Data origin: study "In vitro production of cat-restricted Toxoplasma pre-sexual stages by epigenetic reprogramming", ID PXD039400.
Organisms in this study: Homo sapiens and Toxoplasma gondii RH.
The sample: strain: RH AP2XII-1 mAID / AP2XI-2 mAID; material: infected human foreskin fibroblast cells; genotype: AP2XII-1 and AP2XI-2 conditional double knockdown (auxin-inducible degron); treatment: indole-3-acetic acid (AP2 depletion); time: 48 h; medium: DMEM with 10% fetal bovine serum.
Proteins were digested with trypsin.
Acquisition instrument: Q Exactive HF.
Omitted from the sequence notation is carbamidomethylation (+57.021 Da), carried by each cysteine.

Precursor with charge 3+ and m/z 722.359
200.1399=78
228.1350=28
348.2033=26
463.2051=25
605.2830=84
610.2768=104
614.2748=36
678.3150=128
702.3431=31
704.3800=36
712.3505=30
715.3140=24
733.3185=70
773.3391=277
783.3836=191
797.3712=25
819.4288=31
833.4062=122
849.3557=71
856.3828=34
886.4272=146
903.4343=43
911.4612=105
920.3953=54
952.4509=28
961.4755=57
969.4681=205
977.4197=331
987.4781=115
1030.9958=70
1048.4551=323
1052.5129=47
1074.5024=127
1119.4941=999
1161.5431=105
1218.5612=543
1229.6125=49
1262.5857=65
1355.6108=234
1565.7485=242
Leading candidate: NLDGVTPLHVAAGAEDETEAR (99%)
Modified residues: none; Share of listed intensity explained: 67%; Cleavages seen: 10 of 20; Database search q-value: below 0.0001; Species: Toxoplasma gondii; Precursor neutral mass: 2164.055 Da; Order not shown by the fragments: N1-L2, D3-T6, P7-L8, E15-D16, E17-R21
Identified fragments:
  200.1399 a2
  228.1350 b2
  348.2033 internal PLH
  605.2830 y5
  678.3150 y13(2+)
  783.3836 y15(2+)
  849.3557 y7
  903.4343 y18-NH3(2+)
  920.3953 y8
  969.4681 y19(2+)
  977.4197 y9
  1048.4551 y10
  1119.4941 y11
  1218.5612 y12
  1355.6108 y13
  1565.7485 y15
Probable co-eluting peptide: LTM(+15.99)NEQVATSSTLYFQCR/3 at m/z 722.34, with y3 463.2051, y4 610.2768, b6 733.3185, y5 773.3391, y6 886.4272, y7 987.4781, y8 1074.5024, y9 1161.5431, y10 1262.5857